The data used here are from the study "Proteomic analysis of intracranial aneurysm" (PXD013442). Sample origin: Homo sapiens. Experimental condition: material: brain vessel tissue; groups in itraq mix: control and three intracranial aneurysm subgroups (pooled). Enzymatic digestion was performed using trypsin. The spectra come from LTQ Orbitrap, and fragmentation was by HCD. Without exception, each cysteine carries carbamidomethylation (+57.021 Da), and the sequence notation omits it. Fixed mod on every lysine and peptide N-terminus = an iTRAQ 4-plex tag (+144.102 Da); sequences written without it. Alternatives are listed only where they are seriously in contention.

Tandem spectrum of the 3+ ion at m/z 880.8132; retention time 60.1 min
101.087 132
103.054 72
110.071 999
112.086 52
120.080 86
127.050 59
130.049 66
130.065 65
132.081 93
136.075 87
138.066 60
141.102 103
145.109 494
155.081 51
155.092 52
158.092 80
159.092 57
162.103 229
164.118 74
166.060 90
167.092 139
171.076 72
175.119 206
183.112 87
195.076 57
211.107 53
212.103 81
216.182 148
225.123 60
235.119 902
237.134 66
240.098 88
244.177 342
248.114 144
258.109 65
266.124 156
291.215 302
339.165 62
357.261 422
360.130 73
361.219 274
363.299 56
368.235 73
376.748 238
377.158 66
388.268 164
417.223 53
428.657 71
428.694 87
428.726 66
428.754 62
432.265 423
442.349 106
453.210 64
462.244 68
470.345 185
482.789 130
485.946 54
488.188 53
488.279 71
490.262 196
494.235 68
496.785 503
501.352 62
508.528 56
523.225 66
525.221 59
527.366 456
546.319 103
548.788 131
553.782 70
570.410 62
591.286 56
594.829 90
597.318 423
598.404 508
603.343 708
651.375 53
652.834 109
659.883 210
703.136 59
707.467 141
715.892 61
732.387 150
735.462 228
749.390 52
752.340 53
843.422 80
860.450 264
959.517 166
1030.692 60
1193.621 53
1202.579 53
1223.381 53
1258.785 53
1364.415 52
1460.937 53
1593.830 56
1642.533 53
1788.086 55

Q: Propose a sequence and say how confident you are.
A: VILGAHQEVNLEPHVQEIEVSR [99%]

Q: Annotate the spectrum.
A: 175.12 [y1+]; 361.22 [y3+]; 490.26 [y4+]; 603.34 [y5+]; 732.39 [y6+]; 860.45 [y7+]; 959.52 [y8+]; 548.79 [y9++]; 1193.62 [y10+]; 597.32 [y10++]; 244.18 [b1+]; 357.26 [b2+]; 470.35 [b3+]; 527.37 [b4+]; 598.40 [b5+]; 735.46 [b6+]; 368.24 [b6++]; 432.27 [b7++]; 496.79 [b8++]; 546.32 [b9++]; 659.88 [b11++]; 158.09 [y1-NH3+]; 843.42 [y7-NH3+]; 652.83 [y11-H2O++]; 594.83 [b10-NH3++]; 651.38 [b11-NH3++]; 715.89 [b12-NH3++]; 216.18 [a1+]; 442.35 [a3+]; 570.41 [a5+]; 707.47 [a6+]; 235.12 [int. PH]; 237.13 [int. HV]; 240.10 [int. QE-H2O]; 258.11 [int. QE]; 266.12 [int. HQ]; 462.24 [int. PHVQ]; 494.24 [int. HQEV]; 591.29 [int. PHVQE]; 110.07 [imm H]; 112.09 [imm R-NH3]; 145.11 [whole tag]

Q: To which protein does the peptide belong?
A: Plasminogen (PLG, P00747), residues 635 to 656.